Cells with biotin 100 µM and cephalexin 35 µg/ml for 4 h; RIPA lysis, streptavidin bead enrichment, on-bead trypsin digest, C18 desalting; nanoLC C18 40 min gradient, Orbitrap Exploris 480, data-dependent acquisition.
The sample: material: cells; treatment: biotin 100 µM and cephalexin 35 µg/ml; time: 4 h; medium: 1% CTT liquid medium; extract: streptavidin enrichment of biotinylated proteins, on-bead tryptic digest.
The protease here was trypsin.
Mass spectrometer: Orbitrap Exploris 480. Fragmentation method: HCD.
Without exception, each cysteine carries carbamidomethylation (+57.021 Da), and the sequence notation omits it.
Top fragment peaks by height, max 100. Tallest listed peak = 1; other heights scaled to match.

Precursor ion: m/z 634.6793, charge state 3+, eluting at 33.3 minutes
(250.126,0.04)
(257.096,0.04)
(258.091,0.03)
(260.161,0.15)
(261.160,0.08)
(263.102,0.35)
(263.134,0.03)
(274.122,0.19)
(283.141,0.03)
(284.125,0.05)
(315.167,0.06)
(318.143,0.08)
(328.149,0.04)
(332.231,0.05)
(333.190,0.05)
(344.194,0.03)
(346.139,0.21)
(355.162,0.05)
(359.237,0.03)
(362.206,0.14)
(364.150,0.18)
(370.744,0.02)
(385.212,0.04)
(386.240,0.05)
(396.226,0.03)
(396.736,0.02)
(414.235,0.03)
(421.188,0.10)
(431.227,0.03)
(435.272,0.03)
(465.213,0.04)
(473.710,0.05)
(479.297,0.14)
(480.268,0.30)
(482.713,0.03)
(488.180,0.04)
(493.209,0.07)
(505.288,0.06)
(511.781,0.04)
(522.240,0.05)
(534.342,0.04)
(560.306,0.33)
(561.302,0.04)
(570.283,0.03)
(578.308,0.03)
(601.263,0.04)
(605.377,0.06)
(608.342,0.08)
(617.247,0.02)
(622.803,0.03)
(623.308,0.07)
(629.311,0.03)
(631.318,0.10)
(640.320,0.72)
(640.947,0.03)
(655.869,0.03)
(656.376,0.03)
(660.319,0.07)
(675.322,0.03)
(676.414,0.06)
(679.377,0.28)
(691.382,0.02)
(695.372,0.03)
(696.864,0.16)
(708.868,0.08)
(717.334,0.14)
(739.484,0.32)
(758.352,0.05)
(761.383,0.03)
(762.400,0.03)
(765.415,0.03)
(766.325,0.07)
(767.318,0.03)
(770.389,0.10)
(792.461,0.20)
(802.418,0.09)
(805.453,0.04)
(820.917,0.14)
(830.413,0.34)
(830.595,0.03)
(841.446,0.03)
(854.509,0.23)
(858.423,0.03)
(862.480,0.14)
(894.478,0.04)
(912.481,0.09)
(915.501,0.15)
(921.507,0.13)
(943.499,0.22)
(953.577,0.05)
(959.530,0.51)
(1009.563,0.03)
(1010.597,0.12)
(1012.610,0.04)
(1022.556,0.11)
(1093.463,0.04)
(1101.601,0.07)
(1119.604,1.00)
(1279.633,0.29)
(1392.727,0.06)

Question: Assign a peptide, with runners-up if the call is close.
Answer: {"RYGPADGLIPGEAAVFLR": "99%"}

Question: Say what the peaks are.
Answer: 284.125 = int PAD | 318.143 = int YGP | 355.162 = int PGEA | 435.272 = y3 | 480.268 = y9++ | 511.781 = b10-H2O++ | 534.342 = y4 | 605.377 = y5 | 640.320 = b13-H2O++ | 660.319 = b6 | 676.414 = y6 | 679.377 = y13++ | 717.334 = b7 | 802.418 = a8 | 805.453 = y7 | 830.413 = b8 | 862.480 = y8 | 915.501 = a9 | 943.499 = b9 | 959.530 = y9 | 1022.556 = b10-H2O | 1279.633 = b13-H2O
Apparently also in the isolation window: DFTFICPTEIAEFGKK, charge 3, m/z 634.98; its peaks: 263.102 = b2 | 332.231 = y3 | 364.150 = b3 | 479.297 = y4 | 608.342 = y5 | 792.461 = y7 | 921.507 = y8 | 1119.604 = y10 | 1392.727 = y12